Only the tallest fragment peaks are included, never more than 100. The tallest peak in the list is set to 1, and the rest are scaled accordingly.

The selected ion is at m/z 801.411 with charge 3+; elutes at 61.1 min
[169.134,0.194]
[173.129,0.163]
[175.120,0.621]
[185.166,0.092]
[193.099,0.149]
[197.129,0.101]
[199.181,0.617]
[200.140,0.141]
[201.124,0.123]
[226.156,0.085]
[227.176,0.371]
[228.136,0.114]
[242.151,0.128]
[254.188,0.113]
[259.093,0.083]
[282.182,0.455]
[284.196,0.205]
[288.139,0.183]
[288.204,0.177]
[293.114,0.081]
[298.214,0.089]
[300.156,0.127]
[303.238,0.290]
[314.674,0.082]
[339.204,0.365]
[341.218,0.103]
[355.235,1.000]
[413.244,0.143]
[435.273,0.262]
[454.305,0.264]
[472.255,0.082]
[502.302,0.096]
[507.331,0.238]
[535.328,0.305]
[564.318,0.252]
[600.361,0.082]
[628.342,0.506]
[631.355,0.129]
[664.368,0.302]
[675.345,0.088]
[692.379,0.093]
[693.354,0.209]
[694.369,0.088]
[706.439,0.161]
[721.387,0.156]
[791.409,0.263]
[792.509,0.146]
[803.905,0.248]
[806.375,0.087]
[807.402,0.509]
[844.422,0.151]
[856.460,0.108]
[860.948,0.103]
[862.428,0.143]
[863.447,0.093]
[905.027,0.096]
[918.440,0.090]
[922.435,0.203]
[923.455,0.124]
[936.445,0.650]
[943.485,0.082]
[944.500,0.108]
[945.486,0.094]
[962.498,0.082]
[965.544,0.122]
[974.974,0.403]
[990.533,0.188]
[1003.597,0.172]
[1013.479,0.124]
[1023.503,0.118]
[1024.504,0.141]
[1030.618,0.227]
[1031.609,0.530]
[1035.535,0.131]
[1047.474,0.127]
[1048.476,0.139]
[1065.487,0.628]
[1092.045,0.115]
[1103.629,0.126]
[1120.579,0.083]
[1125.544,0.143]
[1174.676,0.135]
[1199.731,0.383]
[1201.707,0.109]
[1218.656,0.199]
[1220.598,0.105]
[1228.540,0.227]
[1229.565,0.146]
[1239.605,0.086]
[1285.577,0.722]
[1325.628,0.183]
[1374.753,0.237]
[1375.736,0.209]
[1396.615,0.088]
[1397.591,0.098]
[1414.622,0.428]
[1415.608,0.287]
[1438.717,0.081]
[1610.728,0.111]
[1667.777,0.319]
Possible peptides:
  LIQVPK[Propionyl]GPVEGYEENEEFLR [0.90]
Modified residues: propionylation on K6
Molecular formula: C109H168N26O35
Calculated mass: 2401.2165 Da
Intensity explained: 54%
Source protein: Multifunctional methyltransferase subunit TRM112-like protein (TRMT112, Q9UI30)
Residues: 63-82
Species: Homo sapiens
Ion assignments: internal VP-CO 169.134; y1 175.120; internal VP 197.129; a2 199.181; internal QV-CO 200.140; b2 227.176; internal QV 228.136; internal IQ 242.151; internal PK[Propionyl]-CO 254.188; internal EE 259.093; internal PK[Propionyl] 282.182; y2 288.204; internal YE 293.114; internal PK[Propionyl]G 339.204; internal IQV 341.218; b3 355.235; y3 435.273; b4 454.305; internal PK[Propionyl]GPV 535.328; y4 564.318; internal PK[Propionyl]GPVE 664.368; y5-H2O 675.345; y5 693.354; b7 792.509; y6 807.402; y7-H2O 918.440; y7 936.445; y16 2+ 974.974; y17 2+ 1024.504; y8-H2O 1047.474; y8-NH3 1048.476; y8 1065.487; b11 1174.676; y9 1228.540; y10 1285.577; y11-H2O 1396.615; y11-NH3 1397.591; y11 1414.622; y13 1610.728; y14 1667.777

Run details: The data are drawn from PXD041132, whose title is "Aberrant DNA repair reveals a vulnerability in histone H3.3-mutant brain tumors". The biological source of the sample is Homo sapiens. The sample: strain: U2OS; material: cells (histone gel bands from total extract). Digestion of the proteins employed trypsin. Fragmentation by HCD; spectra measured on Q Exactive HF.